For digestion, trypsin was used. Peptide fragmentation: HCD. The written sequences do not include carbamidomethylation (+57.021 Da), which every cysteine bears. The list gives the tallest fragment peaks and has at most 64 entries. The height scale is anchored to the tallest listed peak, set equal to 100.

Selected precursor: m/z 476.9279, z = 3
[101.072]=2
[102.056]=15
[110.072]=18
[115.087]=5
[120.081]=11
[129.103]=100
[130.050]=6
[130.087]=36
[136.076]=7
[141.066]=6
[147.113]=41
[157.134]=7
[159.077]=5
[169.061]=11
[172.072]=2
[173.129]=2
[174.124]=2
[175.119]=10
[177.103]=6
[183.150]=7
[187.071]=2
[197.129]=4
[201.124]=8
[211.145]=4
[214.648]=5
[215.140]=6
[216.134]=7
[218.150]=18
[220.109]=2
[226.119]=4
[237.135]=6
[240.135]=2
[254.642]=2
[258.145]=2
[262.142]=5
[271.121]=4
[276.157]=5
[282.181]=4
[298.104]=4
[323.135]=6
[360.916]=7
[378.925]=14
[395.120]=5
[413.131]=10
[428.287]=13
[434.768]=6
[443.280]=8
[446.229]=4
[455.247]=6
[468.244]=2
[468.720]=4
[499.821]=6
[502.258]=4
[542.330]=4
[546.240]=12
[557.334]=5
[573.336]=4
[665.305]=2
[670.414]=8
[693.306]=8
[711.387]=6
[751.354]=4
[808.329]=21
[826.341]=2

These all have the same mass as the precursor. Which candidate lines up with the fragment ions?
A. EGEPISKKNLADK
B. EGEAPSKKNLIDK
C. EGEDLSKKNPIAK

Candidate C.

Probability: 99%
Fragment ions: 102.056 a1 | 129.103 y1-H2O | 130.087 y1-NH3 | 147.113 y1 | 159.077 a2 | 169.061 b2-H2O | 187.071 b2 | 201.124 y2-NH3 | 214.648 y4++ | 218.150 y2 | 282.181 int PIA | 298.104 b3-H2O | 413.131 b4-H2O | 428.287 y4 | 434.768 y8-NH3++ | 443.280 y8++ | 499.821 y9++ | 542.330 y5 | 557.334 y10++